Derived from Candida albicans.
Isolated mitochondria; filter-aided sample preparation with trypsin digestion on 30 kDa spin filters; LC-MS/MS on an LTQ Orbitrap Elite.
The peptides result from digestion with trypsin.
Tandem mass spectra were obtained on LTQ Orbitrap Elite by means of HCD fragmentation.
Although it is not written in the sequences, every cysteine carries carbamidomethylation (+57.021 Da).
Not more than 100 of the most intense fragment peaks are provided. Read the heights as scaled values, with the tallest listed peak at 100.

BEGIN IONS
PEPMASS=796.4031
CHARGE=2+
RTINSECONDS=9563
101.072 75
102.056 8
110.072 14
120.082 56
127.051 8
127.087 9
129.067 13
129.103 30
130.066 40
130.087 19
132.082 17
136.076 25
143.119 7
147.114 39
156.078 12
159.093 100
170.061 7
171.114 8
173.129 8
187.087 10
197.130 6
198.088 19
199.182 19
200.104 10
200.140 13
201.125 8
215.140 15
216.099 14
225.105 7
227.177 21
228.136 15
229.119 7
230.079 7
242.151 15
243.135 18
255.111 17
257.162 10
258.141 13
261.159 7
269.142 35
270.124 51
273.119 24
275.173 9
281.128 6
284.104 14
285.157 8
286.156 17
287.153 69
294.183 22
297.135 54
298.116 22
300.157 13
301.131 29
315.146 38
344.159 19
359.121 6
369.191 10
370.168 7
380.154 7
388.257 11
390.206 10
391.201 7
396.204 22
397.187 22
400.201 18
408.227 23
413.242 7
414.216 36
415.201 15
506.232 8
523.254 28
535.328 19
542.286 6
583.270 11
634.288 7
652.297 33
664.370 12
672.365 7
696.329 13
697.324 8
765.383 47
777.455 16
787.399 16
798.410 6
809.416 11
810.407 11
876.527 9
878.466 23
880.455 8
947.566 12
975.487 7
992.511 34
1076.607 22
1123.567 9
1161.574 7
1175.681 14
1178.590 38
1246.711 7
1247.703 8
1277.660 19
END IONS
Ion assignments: 147.11 (y(1)), 294.18 (y(2)), 408.23 (y(3)), 523.25 (y(4)), 652.30 (y(5)), 765.38 (y(6)), 878.47 (y(7)), 992.51 (y(8)), 1178.59 (y(9)), 1277.66 (y(10)), 315.15 (b(2)), 414.22 (b(3)), 129.10 (y(1)-H2O), 130.09 (y(1)-NH3), 391.20 (y(3)-NH3), 506.23 (y(4)-NH3), 634.29 (y(5)-H2O), 975.49 (y(8)-NH3), 1161.57 (y(9)-NH3), 297.14 (b(2)-H2O), 396.20 (b(3)-H2O), 397.19 (b(3)-NH3), 583.27 (b(4)-NH3), 696.33 (b(5)-H2O), 809.42 (b(6)-H2O), 101.07 (a(1)), 287.15 (a(2)), 787.40 (prec-H2O²⁺), 199.18 (int(IL-CO)), 200.14 (int(NI-CO)), 215.14 (int(LE-CO)), 227.18 (int(IL)), 228.14 (int(NI)), 230.08 (int(DN)), 243.14 (int(LE)), 286.16 (int(WV)), 301.13 (int(WN)), 359.12 (int(EDN)), 400.20 (int(VWN)), 102.06 (immonium E), 120.08 (immonium F), 159.09 (immonium W)
What it could be:
- QWVWNILEDNFK (99%)
Modified residues: none | Share of listed intensity explained: 59% | Bonds covered: 10 of 11 | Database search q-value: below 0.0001 | From protein: 2-oxoglutarate dehydrogenase, mitochondrial (KGD1, A0A1D8PJ26) | Residues: 542-553
Probably mixed in: GSQAAVEAVIEFLQK, charge 2, m/z 795.43; its peaks: 273.12 (b(3)), 275.17 (y(2)), 344.16 (b(4)), 388.26 (y(3)), 535.33 (y(4)), 664.37 (y(5)), 777.46 (y(6)), 876.53 (y(7)), 947.57 (y(8)), 1076.61 (y(9)), 1175.68 (y(10)), 1246.71 (y(11))